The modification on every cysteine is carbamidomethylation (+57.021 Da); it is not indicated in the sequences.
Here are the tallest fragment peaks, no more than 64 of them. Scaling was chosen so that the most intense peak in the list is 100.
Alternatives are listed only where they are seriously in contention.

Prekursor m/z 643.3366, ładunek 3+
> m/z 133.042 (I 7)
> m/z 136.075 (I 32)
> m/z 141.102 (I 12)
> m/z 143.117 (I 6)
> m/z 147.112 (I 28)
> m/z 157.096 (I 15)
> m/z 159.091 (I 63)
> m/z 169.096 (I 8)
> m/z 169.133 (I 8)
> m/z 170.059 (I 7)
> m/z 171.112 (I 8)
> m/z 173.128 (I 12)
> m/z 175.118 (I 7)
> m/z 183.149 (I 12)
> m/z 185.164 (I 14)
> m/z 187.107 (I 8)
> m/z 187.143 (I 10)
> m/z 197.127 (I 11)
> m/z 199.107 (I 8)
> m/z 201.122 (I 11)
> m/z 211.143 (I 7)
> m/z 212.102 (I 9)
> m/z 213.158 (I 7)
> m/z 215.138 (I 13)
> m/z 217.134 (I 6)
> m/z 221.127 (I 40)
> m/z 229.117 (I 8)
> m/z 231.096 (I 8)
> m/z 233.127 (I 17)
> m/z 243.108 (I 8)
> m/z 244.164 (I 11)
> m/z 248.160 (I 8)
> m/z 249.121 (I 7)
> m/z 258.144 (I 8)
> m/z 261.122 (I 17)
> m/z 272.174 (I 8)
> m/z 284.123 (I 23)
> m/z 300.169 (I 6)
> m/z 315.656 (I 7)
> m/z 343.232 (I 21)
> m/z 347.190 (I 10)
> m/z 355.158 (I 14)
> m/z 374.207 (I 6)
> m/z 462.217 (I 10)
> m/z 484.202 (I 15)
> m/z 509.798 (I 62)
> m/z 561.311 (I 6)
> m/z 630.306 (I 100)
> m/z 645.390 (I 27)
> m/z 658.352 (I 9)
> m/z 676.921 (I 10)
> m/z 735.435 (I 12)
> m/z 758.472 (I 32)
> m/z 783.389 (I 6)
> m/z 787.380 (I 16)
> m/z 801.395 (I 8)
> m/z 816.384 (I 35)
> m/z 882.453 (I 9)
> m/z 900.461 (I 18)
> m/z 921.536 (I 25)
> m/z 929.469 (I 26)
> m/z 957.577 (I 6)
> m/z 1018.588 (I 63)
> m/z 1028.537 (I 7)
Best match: VSLTEEQLVLWPADAEK, probability 99%
Monoisotopic mass: 1926.9939 Da
Error: -3.1 ppm
Backbone bonds with an ion: 9 of 16
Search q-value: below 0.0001
Protein match: 2',3'-cyclic-nucleotide 3'-phosphodiesterase (cnp, A0A671XM69)
Order not fixed by the main ion series: V1-S2, L3-Q7, P12-A13, A15-E16
Fragment assignments: {"y(6)": 630.306, "imm(W)": 159.091, "y(7)": 816.384, "y(1)": 147.112, "y(8)": 929.469, "internal PAD": 284.123, "b(8)": 900.461, "b(7)": 787.380, "internal PADAE": 484.202, "internal PADA": 355.158, "y(4)": 462.217, "y(3)": 347.190, "b(8)-H2O": 882.453, "b(2)": 187.107, "y(2)-H2O": 258.144, "b(2)-H2O": 169.096, "y(9)": 1028.537, "y(6)++": 315.656}

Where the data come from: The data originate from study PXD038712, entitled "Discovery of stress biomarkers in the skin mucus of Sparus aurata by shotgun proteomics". The sample under study is from Sparus aurata. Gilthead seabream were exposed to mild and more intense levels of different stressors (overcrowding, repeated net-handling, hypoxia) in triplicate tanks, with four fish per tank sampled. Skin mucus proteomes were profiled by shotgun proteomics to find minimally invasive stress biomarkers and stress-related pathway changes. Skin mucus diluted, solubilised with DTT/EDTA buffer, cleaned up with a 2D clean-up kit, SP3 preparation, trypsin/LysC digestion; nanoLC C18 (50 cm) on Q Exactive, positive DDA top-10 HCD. Sample details: material: skin mucus; treatment: hypoxia. Proteins were proteolysed with trypsin. The measurements were made on Q Exactive.